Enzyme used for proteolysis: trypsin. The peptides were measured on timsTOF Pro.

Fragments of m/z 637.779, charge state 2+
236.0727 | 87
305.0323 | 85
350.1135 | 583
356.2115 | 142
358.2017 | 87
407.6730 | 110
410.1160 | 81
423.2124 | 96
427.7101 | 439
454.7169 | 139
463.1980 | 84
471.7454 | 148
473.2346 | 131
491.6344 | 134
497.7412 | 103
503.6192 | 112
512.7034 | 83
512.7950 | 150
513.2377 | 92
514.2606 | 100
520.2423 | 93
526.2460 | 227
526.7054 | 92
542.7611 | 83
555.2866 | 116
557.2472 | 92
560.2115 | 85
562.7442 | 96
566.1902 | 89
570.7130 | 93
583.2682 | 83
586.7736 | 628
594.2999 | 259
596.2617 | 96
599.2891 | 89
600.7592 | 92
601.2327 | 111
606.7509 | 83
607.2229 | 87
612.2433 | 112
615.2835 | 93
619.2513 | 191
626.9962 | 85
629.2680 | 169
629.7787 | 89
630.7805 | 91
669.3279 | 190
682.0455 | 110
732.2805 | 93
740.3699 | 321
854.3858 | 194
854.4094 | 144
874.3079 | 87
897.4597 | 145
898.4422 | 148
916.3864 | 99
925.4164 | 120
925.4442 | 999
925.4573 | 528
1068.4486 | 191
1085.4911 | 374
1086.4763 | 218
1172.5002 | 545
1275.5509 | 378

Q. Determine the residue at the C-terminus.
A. Asparagine, i.e. N.

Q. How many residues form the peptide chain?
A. Length: 12 residues.

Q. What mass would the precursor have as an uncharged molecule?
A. 1273.543 Da, where the mass equals 2 times (m/z − 1.00728).

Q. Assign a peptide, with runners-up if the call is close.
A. RPTAENANAC(cam)GN (99%)

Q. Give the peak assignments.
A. 350.11: y3 | 427.71: b8++ | 454.72: b9-NH3++ | 555.29: b5 | 562.74: b11-H2O++ | 629.27: parent-NH3++ | 669.33: b6 | 740.37: b7 | 854.41: b8 | 897.46: a9 | 925.44: b9 | 1068.45: b10-NH3 | 1085.49: b10

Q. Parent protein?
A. OstA-like protein (CCNA_03715, A0A0H3CDU2), residues 77 to 88.

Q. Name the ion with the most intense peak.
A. m/z 925.4442 is due to b9, that is, the first 9 residues (RPTAENANA), charge 1+.

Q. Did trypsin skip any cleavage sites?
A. It has none.

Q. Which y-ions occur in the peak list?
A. y3.